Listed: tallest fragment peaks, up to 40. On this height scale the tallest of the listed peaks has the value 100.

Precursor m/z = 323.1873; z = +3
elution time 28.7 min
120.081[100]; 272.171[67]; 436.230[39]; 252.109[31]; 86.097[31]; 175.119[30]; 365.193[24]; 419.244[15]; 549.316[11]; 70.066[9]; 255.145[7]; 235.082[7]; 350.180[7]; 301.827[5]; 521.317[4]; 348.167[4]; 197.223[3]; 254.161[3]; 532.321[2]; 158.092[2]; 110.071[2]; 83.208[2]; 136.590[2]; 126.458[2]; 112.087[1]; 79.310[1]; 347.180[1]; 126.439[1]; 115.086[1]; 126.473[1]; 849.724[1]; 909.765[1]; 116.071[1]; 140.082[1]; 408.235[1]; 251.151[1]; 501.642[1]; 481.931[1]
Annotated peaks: [(175.119, "y1 +R"), (272.171, "y2 +P"), (136.590, "y2^2"), (419.244, "y3 +F"), (532.321, "y4 +L"), (252.109, "b2 +NH"), (365.193, "b3 +I"), (436.230, "b4 +A"), (549.316, "b5 +L"), (158.092, "y1-NH3"), (254.161, "y2-H2O"), (255.145, "y2-NH3"), (235.082, "b2-NH3"), (347.180, "b3-H2O"), (348.167, "b3-NH3"), (408.235, "a4"), (521.317, "a5"), (251.151, "internal HI"), (70.066, "immonium P"), (86.097, "immonium L/I"), (110.071, "immonium H"), (112.087, "immonium R-NH3"), (120.081, "immonium F")]
Peptide candidates:
1. NHIALFPR (confidence 99%)
Mods: none
Monoisotopic mass: 966.5399 Da
Precursor error: +0.1 ppm
Intensity explained: 93%
Backbone bonds with an ion: 6 of 7
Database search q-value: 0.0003
From protein: leucine--tRNA ligase (SMACR_08166, A0A8S8ZKG9)
Measured neutral mass: 966.540 Da
Specificity: one end was not made by the enzyme

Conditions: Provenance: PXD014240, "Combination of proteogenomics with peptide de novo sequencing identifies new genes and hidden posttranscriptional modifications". The sample under study is from Sordaria macrospora. Sample conditions: strain: R19027 (wild type); genotype: wild type; genome: PRJNA391581; material: mycelium; time: 7 days; medium: BMM liquid medium; method: trypsin digestion, pH 8. The sample was digested using trypsin.